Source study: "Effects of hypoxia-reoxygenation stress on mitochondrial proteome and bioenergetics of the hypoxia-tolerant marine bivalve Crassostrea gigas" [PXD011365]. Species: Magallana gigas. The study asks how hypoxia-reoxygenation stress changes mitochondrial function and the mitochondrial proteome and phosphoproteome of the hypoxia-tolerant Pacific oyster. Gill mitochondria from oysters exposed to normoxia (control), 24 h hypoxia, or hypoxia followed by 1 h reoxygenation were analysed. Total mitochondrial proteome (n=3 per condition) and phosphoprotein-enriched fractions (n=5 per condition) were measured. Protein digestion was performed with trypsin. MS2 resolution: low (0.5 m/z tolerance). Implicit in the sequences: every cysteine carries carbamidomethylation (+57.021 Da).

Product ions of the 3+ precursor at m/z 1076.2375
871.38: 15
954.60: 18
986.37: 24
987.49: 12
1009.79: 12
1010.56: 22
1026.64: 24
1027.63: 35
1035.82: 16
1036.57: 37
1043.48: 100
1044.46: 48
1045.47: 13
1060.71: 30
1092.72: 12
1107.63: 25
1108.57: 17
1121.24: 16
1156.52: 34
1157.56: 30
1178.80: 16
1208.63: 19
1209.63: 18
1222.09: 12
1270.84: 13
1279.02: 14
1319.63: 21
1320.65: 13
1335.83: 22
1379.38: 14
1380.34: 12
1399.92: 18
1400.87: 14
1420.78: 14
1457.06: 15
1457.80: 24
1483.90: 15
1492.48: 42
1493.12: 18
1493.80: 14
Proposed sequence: VKLEPGQEIITPEQIMTYLGDSILENAPK (99%)
Chemical formula: C144H236N34O47S
Theoretical neutral mass: 3225.6843 Da
Matched intensity: 64%
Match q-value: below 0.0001
Explained peaks:
871.38: 15 = y8
954.60: 18 = b17(2+)
986.37: 24 = y9
987.49: 12 = y9 iso1
1009.79: 12 = n/a
1010.56: 22 = n/a
1026.64: 24 = n/a
1027.63: 35 = n/a
1035.82: 16 = n/a
1036.57: 37 = n/a
1043.48: 100 = y10
1044.46: 48 = y10 iso1
1045.47: 13 = n/a
1060.71: 30 = y19(2+)
1092.72: 12 = b19(2+)
1107.63: 25 = b10
1108.57: 17 = b10 iso1
1121.24: 16 = b20(2+)
1156.52: 34 = y11
1157.56: 30 = y11 iso1
1178.80: 16 = b21(2+)
1208.63: 19 = b11
1209.63: 18 = b11 iso1
1222.09: 12 = b22(2+)
1270.84: 13 = n/a
1279.02: 14 = n/a
1319.63: 21 = y12
1320.65: 13 = y12 iso1
1335.83: 22 = n/a
1379.38: 14 = y25(2+)
1380.34: 12 = n/a
1399.92: 18 = b25(2+)
1400.87: 14 = n/a
1420.78: 14 = y13
1457.06: 15 = n/a
1457.80: 24 = n/a
1483.90: 15 = n/a
1492.48: 42 = b27(2+)
1493.12: 18 = n/a
1493.80: 14 = n/a